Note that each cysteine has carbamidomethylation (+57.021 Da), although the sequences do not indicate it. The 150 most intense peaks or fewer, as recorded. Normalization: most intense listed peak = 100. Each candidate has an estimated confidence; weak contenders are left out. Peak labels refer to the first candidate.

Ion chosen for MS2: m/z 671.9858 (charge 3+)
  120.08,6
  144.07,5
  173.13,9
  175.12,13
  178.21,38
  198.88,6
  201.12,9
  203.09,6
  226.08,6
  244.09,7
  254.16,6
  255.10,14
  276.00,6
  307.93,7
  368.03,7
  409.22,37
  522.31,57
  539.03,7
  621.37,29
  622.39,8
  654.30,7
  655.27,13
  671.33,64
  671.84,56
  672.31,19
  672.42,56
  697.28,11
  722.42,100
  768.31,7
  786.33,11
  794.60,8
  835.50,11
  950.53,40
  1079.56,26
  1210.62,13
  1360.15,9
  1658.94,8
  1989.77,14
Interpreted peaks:
mz,ion
120.08,immonium F
144.07,b1
173.13,internal TV-28
175.12,y1
201.12,internal TV
203.09,internal AM
226.08,internal EN-18
244.09,internal EN
255.10,b2-18
409.22,y3
522.31,y4
621.37,y5
722.42,y6
786.33,b8-18
835.50,y7
950.53,y8
1079.56,y9
1210.62,y10
Possible identities:
1. [Acetyl]-TENSGTTAMEDLTVLSFR (99%)
Mods: acetylation on the N-terminus
Theoretical neutral mass: 2012.9361 Da
Error: -0.3 ppm
Explained intensity: 53%
Cleavages seen: 10 of 17
From protein: Uncharacterized protein LOC113492256 (LOC113492256, A0A7E5VB19)

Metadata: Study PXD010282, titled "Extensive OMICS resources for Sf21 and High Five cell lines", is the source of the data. The study covers Spodoptera frugiperda and Trichoplusia ni. Sample details: strain: High Five; material: cells; extract: tryptic peptides, high pH reversed-phase prefractionated; method: MaxQuant Andromeda peak list, HCD FTMS. Proteolysis: trypsin. Fragment m/z values are singly charged equivalents where a charge could be assigned, and as recorded otherwise.